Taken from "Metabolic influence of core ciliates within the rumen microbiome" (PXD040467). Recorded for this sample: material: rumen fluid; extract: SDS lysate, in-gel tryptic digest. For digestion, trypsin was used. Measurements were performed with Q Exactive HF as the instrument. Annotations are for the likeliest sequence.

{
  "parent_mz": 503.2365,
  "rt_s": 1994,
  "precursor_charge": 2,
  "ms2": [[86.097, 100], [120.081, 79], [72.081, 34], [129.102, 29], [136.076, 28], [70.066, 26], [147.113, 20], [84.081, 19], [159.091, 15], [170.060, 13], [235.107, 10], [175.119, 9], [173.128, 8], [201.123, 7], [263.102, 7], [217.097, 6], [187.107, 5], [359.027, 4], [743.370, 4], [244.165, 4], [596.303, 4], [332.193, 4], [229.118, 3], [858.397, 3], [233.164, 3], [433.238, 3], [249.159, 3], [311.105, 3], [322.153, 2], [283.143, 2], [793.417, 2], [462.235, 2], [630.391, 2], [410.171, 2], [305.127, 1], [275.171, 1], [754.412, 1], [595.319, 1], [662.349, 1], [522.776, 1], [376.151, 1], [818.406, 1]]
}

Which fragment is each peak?
* 147.11 = y1 +K
* 275.17 = y2 +Q
* 332.19 = y3 +G
* 433.24 = y4 +T
* 596.30 = y5 +Y
* 743.37 = y6 +F
* 858.40 = y7 +D
* 263.10 = b2 +FD
* 410.17 = b3 +F
* 129.10 = y1-H2O
* 235.11 = a2
* 84.08 = immonium K-NH3
* 120.08 = immonium F
* 136.08 = immonium Y

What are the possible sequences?
FDFYTGQK
Confidence: very strong, 99%